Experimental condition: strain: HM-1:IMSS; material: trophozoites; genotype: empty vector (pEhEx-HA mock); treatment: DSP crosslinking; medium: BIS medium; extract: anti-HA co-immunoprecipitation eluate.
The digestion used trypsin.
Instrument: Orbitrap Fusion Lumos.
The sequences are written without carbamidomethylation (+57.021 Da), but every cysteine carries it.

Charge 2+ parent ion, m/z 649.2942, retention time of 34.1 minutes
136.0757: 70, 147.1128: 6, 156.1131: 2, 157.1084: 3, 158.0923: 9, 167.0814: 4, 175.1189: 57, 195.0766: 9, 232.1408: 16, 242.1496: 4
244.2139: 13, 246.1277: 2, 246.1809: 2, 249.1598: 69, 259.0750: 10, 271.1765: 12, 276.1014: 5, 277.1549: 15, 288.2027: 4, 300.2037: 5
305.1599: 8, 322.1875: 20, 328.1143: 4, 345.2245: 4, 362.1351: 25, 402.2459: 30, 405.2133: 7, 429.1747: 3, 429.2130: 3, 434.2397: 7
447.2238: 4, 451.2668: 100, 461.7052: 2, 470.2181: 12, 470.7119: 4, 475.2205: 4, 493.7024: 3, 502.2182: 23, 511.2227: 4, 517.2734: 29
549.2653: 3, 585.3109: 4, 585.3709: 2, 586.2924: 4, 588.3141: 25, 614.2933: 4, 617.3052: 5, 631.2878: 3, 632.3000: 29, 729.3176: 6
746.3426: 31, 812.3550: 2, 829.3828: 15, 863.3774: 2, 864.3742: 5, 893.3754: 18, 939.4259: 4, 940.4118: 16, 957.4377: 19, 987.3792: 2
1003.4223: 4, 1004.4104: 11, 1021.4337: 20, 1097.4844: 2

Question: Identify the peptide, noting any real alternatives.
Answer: YIQM[Oxidation]NDDGIGR [almost certain]

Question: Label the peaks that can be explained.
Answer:
136.0757 imm Y
157.1084 y1-H2O
158.0923 y1-NH3
175.1189 y1
232.1408 y2
242.1496 int IQ
249.1598 a2
276.1014 int QM[Oxidation]
277.1549 b2
345.2245 y3
402.2459 y4
405.2133 b3
502.2182 y9-H2O 2+
511.2227 y9 2+
517.2734 y5
614.2933 y6-H2O
632.3000 y6
729.3176 y7-NH3
746.3426 y7
829.3828 y8-CH4SO
893.3754 y8
957.4377 y9-CH4SO
1003.4223 y9-H2O
1004.4104 y9-NH3
1021.4337 y9